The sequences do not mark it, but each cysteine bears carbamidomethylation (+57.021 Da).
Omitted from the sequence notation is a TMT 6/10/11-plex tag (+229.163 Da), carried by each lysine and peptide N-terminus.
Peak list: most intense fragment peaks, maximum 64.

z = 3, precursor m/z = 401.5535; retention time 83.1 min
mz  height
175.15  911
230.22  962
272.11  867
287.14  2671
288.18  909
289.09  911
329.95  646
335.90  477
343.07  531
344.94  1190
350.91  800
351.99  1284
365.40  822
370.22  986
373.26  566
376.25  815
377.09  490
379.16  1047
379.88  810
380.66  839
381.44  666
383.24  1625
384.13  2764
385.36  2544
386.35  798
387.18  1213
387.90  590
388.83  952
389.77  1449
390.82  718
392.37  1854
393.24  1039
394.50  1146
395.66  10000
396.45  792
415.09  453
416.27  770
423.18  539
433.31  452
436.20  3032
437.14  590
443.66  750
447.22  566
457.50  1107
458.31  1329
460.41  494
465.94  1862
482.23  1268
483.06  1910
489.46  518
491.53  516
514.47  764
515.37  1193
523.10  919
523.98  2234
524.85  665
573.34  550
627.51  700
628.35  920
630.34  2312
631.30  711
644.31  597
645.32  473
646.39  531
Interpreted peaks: {"parent-H2O+++": 395.66, "y3+": 436.20, "b5++": 384.13, "y4++": 287.14, "b4+": 630.34, "b3+": 515.37, "y5++": 344.94, "y6++": 394.50, "y1+": 175.15, "y2+": 289.09, "y2-NH3+": 272.11, "b2+": 416.27, "b4+ iso1": 631.30, "y3+ iso1": 437.14, "y4+": 573.34}
Leading candidate: SVVDHFNR (prob. 99%)
Formula: C50[13C]4H84N15[15N]O15; Calculated mass: 1201.6407 Da; Intensity explained: 39%; Cleavages seen: 6 of 7; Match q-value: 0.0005; Source protein: Proteasome 26S subunit, non-ATPase 7 (Psmd7, D4AEH3); Peptide ends: one end was not made by the enzyme; Order taken from the database: S1-V2

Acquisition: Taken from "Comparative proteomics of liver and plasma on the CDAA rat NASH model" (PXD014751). Material from Rattus norvegicus was analysed. Recorded for this sample: strain: Han Wistar (RjHan:WI); time: 12 weeks on diet; diet: CDAA and CSAA animals mixed in one TMT plex. The digestion used trypsin. Mass spectrometer: Orbitrap Fusion Lumos. Fragmentation method: CID. The fragment scans are low resolution (about ±0.5 m/z).